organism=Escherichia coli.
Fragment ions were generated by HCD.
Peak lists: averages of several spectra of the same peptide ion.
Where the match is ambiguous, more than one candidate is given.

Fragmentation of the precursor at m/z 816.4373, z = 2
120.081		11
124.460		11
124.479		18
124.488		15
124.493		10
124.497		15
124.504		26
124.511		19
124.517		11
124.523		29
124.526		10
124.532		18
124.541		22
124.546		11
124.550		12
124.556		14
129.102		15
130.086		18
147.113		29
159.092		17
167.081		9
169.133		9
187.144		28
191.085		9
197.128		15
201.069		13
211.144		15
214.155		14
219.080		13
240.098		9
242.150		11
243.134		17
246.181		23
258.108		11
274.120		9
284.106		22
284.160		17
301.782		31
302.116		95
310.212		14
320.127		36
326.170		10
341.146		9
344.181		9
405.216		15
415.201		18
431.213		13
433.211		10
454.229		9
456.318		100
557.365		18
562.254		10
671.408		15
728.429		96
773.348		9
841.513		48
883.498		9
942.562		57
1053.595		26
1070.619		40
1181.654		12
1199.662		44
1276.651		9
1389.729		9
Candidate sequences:
1. MSTLEQTIGNTPLVK - 0.99
Calculated mass: 1630.8600 Da | Bonds covered: 12 of 14 | Protein match: Cysteine synthase B (cysM, P16703) | Position in protein: 1-15 | Taxon: Escherichia coli | Order taken from the database: M1-S2, P12-L13
Marked peaks:
120.081		11 [unknown]
124.460		11 [unknown]
124.479		18 [unknown]
124.488		15 [unknown]
124.493		10 [unknown]
124.497		15 [unknown]
124.504		26 [unknown]
124.511		19 [unknown]
124.517		11 [unknown]
124.523		29 [unknown]
124.526		10 [unknown]
124.532		18 [unknown]
124.541		22 [unknown]
124.546		11 [unknown]
124.550		12 [unknown]
124.556		14 [unknown]
129.102		15 [y1-H2O]
130.086		18 [y1-NH3]
147.113		29 [y1]
159.092		17 [unknown]
167.081		9 [unknown]
169.133		9 [unknown]
187.144		28 [unknown]
191.085		9 [a2]
197.128		15 [unknown]
201.069		13 [b2-H2O]
211.144		15 [internal PL]
214.155		14 [unknown]
219.080		13 [b2]
240.098		9 [internal EQ-H2O]
242.150		11 [unknown]
243.134		17 [internal LE]
246.181		23 [y2]
258.108		11 [internal EQ]
274.120		9 [unknown]
284.106		22 [unknown]
284.160		17 [unknown]
301.782		31 [unknown]
302.116		95 [b3-H2O]
310.212		14 [internal PLV]
320.127		36 [b3]
326.170		10 [internal TLE-H2O]
341.146		9 [unknown]
344.181		9 [internal TLE]
405.216		15 [a4]
415.201		18 [b4-H2O]
431.213		13 [internal STLE]
433.211		10 [b4]
454.229		9 [unknown]
456.318		100 [y4]
557.365		18 [y5]
562.254		10 [b5]
671.408		15 [y6]
728.429		96 [y7]
773.348		9 [b7-H2O]
841.513		48 [y8]
883.498		9 [unknown]
942.562		57 [y9]
1053.595		26 [y10-NH3]
1070.619		40 [y10]
1181.654		12 [y11-H2O]
1199.662		44 [y11]
1276.651		9 [unknown]
1389.729		9 [unknown]